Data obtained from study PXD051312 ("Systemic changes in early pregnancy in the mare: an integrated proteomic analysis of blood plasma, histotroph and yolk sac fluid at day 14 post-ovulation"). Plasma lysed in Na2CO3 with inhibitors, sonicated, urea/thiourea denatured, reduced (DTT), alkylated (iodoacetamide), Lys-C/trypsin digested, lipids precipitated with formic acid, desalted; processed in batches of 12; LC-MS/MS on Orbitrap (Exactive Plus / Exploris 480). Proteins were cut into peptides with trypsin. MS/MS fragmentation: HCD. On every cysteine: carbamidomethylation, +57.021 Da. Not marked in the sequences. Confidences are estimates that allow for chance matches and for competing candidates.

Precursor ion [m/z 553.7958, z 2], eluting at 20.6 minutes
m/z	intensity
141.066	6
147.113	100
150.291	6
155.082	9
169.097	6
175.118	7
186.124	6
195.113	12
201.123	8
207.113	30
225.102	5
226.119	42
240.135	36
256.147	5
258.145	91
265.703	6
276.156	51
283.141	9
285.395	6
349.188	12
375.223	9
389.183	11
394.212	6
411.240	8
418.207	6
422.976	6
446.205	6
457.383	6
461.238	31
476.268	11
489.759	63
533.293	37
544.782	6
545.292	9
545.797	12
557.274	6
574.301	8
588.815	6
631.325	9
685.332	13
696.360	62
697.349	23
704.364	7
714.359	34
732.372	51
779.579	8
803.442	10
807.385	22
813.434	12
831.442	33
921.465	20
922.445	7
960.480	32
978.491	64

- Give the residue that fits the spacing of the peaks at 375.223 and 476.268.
  The step is 101.045; threonine (T) has residue mass 101.048 and matches it.

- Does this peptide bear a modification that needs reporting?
  Negative.

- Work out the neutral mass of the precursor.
  1105.577 Da, the result of (m/z minus 1.00728) times 2.

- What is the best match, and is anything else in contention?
  * KGPQYGTVEK (prob. 0.99)

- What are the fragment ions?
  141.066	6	?
147.113	100	y1
150.291	6	?
155.082	9	internal-GP
169.097	6	b2-17
175.118	7	?
186.124	6	b2
195.113	12	?
201.123	8	internal-TV
207.113	30	?
225.102	5	?
226.119	42	internal-PQ
240.135	36	?
256.147	5	?
258.145	91	y2-18
265.703	6	?
276.156	51	y2
283.141	9	internal-GPQ
285.395	6	?
349.188	12	?
375.223	9	y3
389.183	11	internal-PQY
394.212	6	b4-17
411.240	8	b4
418.207	6	?
422.976	6	?
446.205	6	internal-GPQY
457.383	6	?
461.238	31	y8^2+
476.268	11	y4
489.759	63	?
533.293	37	y5
544.782	6	precursor-18^2+
545.292	9	precursor-17^2+
545.797	12	?
557.274	6	b5-17
574.301	8	b5
588.815	6	?
631.325	9	b6
685.332	13	?
696.360	62	y6
697.349	23	?
704.364	7	?
714.359	34	b7-18
732.372	51	b7
779.579	8	?
803.442	10	a8
807.385	22	y7-17
813.434	12	b8-18
831.442	33	b8
921.465	20	y8
922.445	7	?
960.480	32	b9
978.491	64	y9

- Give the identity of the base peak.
  The peak at m/z 147.113 is y1: the last residue (K), charge 1+.

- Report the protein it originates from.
  Protein kinase C and casein kinase substrate in neurons 2 (PACSIN2, A0A9L0T362), residues 120 to 129.